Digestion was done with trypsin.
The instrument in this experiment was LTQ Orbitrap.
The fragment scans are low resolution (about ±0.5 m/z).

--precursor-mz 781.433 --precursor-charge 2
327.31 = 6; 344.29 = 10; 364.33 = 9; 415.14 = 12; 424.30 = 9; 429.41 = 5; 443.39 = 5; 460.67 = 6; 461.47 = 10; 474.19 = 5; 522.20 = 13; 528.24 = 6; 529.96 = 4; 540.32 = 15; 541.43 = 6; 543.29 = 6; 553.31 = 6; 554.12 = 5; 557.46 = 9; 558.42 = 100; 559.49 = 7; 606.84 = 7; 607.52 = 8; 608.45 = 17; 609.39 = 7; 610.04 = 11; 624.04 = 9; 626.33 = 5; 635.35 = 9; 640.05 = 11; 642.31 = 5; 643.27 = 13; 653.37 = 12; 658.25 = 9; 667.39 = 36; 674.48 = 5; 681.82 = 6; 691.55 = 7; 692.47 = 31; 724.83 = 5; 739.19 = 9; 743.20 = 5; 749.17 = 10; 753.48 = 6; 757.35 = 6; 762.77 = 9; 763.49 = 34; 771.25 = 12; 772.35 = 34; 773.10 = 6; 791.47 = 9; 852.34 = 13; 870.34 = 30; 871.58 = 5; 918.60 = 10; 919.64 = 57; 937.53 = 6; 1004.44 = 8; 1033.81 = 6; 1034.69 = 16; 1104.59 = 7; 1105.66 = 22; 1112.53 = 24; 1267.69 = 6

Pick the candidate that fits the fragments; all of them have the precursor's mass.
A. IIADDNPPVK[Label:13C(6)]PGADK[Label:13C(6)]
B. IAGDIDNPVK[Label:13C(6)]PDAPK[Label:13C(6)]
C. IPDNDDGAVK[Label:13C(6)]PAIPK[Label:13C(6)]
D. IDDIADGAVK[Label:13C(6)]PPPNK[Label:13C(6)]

Candidate D: IDDIADGAVK[Label:13C(6)]PPPNK[Label:13C(6)].

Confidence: 0.99
Marked peaks: 344.29: b3, 364.33: y3, 429.41: a4, 443.39: y4-H2O, 461.47: y4, 528.24: b5, 540.32: y5-H2O, 553.31: y11^2+, 558.42: y5, 559.49: y5 isotope, 610.04: y12^2+, 643.27: b6, 667.39: y13^2+, 674.48: y6-H2O, 692.47: y6, 724.83: y14^2+, 753.48: b8-H2O, 771.25: b8, 772.35: p-H2O^2+, 791.47: y7, 852.34: b9-H2O, 870.34: b9, 919.64: y9, 1004.44: b10, 1034.69: y10, 1105.66: y11, 1267.69: a13